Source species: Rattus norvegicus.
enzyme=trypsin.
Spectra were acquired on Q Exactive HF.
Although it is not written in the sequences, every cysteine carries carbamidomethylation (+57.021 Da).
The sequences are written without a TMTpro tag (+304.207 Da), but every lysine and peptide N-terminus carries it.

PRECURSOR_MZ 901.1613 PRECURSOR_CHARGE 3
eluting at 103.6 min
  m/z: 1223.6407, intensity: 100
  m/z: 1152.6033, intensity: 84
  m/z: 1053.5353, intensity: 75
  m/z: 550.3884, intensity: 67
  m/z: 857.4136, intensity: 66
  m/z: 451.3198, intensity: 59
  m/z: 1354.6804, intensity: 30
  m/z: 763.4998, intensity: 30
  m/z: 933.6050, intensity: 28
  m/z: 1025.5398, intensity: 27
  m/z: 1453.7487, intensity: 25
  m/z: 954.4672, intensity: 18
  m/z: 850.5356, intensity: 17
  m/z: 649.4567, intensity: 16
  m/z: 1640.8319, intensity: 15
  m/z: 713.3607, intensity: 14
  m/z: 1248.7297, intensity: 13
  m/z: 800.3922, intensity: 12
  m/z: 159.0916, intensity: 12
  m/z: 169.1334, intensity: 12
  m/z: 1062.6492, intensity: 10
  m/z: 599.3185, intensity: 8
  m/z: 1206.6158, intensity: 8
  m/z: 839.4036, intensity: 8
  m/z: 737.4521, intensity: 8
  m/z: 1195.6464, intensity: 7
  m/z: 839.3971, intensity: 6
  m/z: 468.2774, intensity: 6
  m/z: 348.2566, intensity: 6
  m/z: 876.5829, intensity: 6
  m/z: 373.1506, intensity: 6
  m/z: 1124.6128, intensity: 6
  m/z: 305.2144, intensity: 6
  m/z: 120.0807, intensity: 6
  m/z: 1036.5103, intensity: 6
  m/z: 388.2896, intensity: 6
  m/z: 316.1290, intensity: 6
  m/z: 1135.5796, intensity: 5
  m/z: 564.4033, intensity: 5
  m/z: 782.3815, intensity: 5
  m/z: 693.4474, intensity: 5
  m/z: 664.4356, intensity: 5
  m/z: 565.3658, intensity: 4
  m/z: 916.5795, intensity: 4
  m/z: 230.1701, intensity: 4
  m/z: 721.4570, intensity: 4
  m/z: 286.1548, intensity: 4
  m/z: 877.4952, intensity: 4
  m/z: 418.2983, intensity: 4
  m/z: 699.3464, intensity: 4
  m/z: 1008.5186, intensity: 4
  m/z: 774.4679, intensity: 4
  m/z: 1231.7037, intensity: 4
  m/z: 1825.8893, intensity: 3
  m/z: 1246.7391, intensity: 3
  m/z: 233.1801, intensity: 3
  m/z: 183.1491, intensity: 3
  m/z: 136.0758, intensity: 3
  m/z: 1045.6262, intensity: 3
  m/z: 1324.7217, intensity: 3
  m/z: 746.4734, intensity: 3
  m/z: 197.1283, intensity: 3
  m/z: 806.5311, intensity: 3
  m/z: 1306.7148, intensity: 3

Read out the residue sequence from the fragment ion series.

The precursor's neutral mass is 2700.462 Da, given m/z 901.1613 and charge 3+.

y ions, from the C-terminus, starting at water plus a proton (19.018):
y1 451.3198: +432.3020 = K(+304.21)
y2 550.3884: +99.0686 = V
y3 649.4567: +99.0683 = V
y4 763.4998: +114.0431 = N
y5 876.5829: +113.0831 = L/I
y6 933.6050: +57.0221 = G
y7 1062.6492: +129.0442 = E
y8 1248.7297: +186.0805 = W
From: last y ion; to: whole peptide (MH+); difference: 1452.74 = a gap of unknown composition

b series read N-terminus first; origin at a proton (1.007):
b1 468.2774: +467.2701 = Y with the terminal +304.21
b2 599.3185: +131.0411 = M
b3 713.3607: +114.0422 = N
b4 800.3922: +87.0315 = S
b5 857.4136: +57.0214 = G
b6 954.4672: +97.0536 = P
b7 1053.5353: +99.0681 = V
b8 1152.6033: +99.0680 = V
b9 1223.6407: +71.0374 = A
b10 1354.6804: +131.0397 = M
b11 1453.7487: +99.0683 = V
b? 1825.8893: +372.1406 = possibly W + W

The matched peptide is YMNSGPVVAMVWEGLNVVK, calculated mass 2700.463 Da. The ladders do not distinguish L from I.

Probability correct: 0.99
Peak annotations: 1223.6407 [b9], 1152.6033 [b8], 1053.5353 [b7], 550.3884 [y2], 857.4136 [b5], 451.3198 [y1], 1354.6804 [b10], 763.4998 [y4], 933.6050 [y6], 1025.5398 [a7], 1453.7487 [b11], 954.4672 [b6], 649.4567 [y3], 713.3607 [b3], 1248.7297 [y8], 800.3922 [b4], 159.0916 [W immonium], 169.1334 [int PV-CO], 1062.6492 [y7], 599.3185 [b2], 1206.6158 [b9-NH3], 839.4036 [b5-H2O], 1195.6464 [a9], 468.2774 [b1], 876.5829 [y5], 373.1506 [int WEG], 1124.6128 [a8], 305.2144 [tag ion], 1036.5103 [b7-NH3], 316.1290 [int WE], 1135.5796 [b8-NH3], 782.3815 [b4-H2O], 916.5795 [y6-NH3], 286.1548 [int VW], 1231.7037 [y8-NH3], 1825.8893 [b14], 136.0758 [Y immonium], 1045.6262 [y7-NH3], 746.4734 [y4-NH3], 197.1283 [int PV]